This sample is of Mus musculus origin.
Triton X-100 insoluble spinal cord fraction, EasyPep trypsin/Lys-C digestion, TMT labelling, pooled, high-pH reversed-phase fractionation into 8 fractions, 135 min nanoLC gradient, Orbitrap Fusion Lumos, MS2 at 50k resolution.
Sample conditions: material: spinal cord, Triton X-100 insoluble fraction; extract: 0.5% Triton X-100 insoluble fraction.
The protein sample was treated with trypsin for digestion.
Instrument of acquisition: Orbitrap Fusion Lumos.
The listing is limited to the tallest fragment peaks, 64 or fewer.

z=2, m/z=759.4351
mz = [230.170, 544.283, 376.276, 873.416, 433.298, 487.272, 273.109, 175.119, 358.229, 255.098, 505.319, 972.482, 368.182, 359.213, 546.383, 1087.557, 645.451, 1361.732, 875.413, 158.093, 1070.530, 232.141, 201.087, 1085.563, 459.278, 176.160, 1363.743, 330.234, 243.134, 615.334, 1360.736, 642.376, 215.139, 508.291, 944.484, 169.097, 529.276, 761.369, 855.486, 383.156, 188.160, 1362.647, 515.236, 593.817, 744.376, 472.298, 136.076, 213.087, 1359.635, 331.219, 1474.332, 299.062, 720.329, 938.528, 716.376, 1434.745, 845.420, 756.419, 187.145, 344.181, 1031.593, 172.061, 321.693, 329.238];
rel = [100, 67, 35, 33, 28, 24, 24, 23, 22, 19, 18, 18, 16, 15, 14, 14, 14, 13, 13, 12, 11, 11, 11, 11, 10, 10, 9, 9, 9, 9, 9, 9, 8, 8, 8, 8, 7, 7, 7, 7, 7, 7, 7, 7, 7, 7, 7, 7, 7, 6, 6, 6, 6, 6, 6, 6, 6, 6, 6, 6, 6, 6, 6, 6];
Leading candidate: (+229.16)-QEQEEVLGK(+229.16) (prob. 0.99)
Chemical formula: C60[13C]8H114N14[15N]2O22 | Error: +3.5 ppm | Matched intensity: 42% | Backbone bonds with an ion: 8 of 8 | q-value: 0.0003 | Protein: Nesprin-1 (Syne1, Q6ZWR6) | Observed mass: 1516.856 Da | Residues whose order the peaks leave open: none
Peak assignments:
376.276 → y1 +K(+229.16)
433.298 → y2 +G
546.383 → y3 +L
645.451 → y4 +V
1031.593 → y7 +QEE
358.229 → b1 +(+229.16)-Q
487.272 → b2 +E
615.334 → b3 +Q
744.376 → b4 +E
873.416 → b5 +E
972.482 → b6 +V
1085.563 → b7 +L
330.234 → a1
459.278 → a2
716.376 → a4
845.420 → a5
944.484 → a6
230.170 → tag ion